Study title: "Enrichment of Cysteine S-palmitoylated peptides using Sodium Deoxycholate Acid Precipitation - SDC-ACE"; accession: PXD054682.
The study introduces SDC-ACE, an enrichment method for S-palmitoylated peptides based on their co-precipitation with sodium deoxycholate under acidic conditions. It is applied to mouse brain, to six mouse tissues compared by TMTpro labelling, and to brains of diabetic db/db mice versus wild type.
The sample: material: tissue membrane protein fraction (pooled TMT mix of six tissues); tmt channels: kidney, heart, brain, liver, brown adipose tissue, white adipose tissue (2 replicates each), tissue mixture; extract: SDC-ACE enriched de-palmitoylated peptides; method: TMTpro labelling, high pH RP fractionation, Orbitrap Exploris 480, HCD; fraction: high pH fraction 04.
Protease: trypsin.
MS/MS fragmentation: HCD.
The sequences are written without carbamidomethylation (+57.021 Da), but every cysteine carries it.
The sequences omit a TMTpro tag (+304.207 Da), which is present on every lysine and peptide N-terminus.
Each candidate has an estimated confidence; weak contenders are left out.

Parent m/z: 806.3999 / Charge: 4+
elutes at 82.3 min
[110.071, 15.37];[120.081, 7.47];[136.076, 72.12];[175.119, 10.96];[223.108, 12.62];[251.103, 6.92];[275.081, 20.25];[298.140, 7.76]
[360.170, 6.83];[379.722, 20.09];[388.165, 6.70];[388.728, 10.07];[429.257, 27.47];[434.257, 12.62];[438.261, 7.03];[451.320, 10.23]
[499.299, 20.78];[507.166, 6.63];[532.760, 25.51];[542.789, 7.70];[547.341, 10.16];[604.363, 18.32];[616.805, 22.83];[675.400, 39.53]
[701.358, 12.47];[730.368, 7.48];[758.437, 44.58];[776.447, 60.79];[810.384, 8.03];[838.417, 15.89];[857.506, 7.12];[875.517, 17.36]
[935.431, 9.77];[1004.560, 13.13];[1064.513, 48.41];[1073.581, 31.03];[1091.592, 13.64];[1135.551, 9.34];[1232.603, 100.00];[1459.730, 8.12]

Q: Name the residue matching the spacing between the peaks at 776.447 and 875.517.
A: The observed gap, 99.070, agrees with the residue mass of valine (V), 99.068.

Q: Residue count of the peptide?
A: The peptide is 27 residues long.

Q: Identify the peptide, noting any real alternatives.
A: ELGATVESYVSYCGGLPAPEHSDNPLR
Estimated probability: 99%
Other contenders: nothing close

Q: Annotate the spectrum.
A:
175.119 y1 +R
499.299 y4 +NPL
701.358 y6 +SD
838.417 y7 +H
1064.513 y9 +PE
532.760 y9^2+
1135.551 y10 +A
1232.603 y11 +P
616.805 y11^2+
1459.730 y14 +GGL
730.368 y14^2+
810.384 y15^2+ +C
935.431 y17^2+ +SY
434.257 b1 +E
547.341 b2 +L
604.363 b3 +G
675.400 b4 +A
776.447 b5 +T
875.517 b6 +V
1004.560 b7 +E
1091.592 b8 +S
758.437 b5-H2O
857.506 b6-H2O
1073.581 b8-H2O
223.108 int SY-CO
251.103 int SY
275.081 int CGG
298.140 int APE
388.165 int CGGL
110.071 Imm-H
136.076 Imm-Y

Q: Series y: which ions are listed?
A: y1, y4, y6, y7, y9, y10, y11, y14, y15 and y17.

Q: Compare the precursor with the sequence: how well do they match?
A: With a calculated m/z of 806.3979, the error comes to +2.5 ppm.